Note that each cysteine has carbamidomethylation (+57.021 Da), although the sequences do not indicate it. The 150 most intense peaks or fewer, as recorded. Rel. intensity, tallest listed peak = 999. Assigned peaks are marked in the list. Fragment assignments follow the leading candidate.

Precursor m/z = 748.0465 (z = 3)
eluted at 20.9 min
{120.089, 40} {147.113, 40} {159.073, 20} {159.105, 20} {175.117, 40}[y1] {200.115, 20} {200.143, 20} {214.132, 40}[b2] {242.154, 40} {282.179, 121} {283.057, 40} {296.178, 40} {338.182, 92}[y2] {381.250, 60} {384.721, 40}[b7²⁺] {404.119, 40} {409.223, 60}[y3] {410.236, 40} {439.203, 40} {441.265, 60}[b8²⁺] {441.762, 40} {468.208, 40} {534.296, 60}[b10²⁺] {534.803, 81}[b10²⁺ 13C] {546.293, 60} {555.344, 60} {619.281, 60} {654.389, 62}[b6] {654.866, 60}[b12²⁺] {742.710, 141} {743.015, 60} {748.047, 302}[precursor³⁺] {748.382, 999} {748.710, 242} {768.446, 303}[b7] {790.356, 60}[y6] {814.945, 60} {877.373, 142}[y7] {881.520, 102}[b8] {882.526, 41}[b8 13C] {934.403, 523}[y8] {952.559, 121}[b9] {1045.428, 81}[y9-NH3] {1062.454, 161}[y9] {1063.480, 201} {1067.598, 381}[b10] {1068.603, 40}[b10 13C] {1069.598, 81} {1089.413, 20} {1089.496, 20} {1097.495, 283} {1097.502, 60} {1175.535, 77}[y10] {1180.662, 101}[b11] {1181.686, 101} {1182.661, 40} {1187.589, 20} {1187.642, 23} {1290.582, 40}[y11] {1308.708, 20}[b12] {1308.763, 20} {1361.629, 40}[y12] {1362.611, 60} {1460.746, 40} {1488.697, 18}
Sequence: GRVIEVNLADLQGSEDHAYR (prob. 0.99)
Mass error: +1.7 ppm | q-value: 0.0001

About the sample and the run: Conditions of this sample: organism: Schwanniomyces etchellsii; strain: CECT 11406; material: yeast cells. For digestion, trypsin was used. Data acquired on TripleTOF 6600+.